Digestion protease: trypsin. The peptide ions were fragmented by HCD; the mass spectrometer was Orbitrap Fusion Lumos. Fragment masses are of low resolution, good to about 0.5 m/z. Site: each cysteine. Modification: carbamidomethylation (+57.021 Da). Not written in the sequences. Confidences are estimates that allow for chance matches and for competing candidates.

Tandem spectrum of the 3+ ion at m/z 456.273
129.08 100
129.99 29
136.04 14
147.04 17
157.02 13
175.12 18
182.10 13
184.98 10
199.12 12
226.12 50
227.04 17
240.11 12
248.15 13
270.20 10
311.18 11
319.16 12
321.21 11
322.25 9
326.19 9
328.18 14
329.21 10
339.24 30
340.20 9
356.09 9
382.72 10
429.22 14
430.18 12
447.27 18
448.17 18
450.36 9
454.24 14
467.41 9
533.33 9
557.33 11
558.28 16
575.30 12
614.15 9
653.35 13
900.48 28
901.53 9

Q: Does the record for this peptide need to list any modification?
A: Modifications to report: none.

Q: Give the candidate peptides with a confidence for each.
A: KPKLPEVQQATK
Chance of being right: 98%

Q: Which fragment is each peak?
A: 129.08: y1-H2O | 147.04: y1 | 226.12: b2 | 248.15: y2 | 319.16: y3 | 326.19: a3 | 429.22: y4-H2O | 447.27: y4 | 467.41: b4 | 557.33: y5-H2O | 558.28: y5-NH3 | 575.30: y5 | 900.48: y8 | 901.53: y8 iso1

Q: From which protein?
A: Treacle protein (TCOF1, Q13428), residues 1127 to 1138.